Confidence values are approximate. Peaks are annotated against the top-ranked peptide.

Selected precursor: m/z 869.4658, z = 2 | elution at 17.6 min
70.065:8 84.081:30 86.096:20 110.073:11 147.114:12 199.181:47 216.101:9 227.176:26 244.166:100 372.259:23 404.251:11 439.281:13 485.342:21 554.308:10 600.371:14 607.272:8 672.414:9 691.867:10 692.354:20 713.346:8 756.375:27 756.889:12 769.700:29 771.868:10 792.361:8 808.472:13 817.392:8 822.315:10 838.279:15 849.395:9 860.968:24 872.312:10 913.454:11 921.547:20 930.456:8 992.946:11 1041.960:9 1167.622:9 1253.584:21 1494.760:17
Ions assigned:
* 244.166 = y2
* 199.181 = a2
* 84.081 = imm K-NH3
* 756.375 = y13(2+)
* 227.176 = b2
* 372.259 = y3
* 485.342 = y4
* 1253.584 = b11
* 86.096 = imm L/I
* 921.547 = y8
* 1494.760 = b13
* 600.371 = y5
* 808.472 = y7
* 147.114 = y1
* 110.073 = imm H
* 691.867 = y12(2+)
* 1167.622 = y10
* 817.392 = b7
* 70.065 = imm P
* 930.456 = b8
Candidate: LLETNMDIHADIKPK
Confidence in the match: 0.99
Close rivals: none
PTMs: none
Calculated monoisotopic mass: 1736.9131 Da
Error: +2.3 ppm
Observed mass: 1736.917 Da

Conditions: The enzyme used for digestion was trypsin. For these spectra the fragmentation method was CID.